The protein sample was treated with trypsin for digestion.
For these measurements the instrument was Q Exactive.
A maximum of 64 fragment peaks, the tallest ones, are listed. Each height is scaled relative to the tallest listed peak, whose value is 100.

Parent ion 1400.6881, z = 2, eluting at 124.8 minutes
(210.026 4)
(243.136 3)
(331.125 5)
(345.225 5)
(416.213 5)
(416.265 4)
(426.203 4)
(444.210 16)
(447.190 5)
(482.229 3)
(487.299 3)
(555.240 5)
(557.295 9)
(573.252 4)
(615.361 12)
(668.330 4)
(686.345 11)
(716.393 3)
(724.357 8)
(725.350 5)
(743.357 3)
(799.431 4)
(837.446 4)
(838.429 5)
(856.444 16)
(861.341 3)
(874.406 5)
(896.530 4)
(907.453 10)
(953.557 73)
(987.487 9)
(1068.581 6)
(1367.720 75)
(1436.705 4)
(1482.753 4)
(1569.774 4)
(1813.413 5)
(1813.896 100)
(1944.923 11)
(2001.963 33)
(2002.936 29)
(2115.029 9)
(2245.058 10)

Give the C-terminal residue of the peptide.
The residue is arginine (R).

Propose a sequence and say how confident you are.
AGSDIIELGMPFSDPMADGPAIQAAGLR
Assignment confidence: 99%

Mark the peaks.
ion	m/z
internal IE	243.136
b4	331.125
y3	345.225
a5	416.213
y4	416.265
b5-18	426.203
b5	444.210
internal PFSD	447.190
y5	487.299
b6	557.295
y6	615.361
b7-18	668.330
b7	686.345
b8	799.431
b9-18	838.429
b9	856.444
y9	896.530
y18^2	907.453
y10	953.557
b10	987.487
y11	1068.581
y14	1367.720
y15	1482.753
y16	1569.774
y18	1813.896
y19	1944.923
y20	2001.963
y21	2115.029

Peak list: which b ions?
b4, b5, b6, b7, b8, b9 and b10.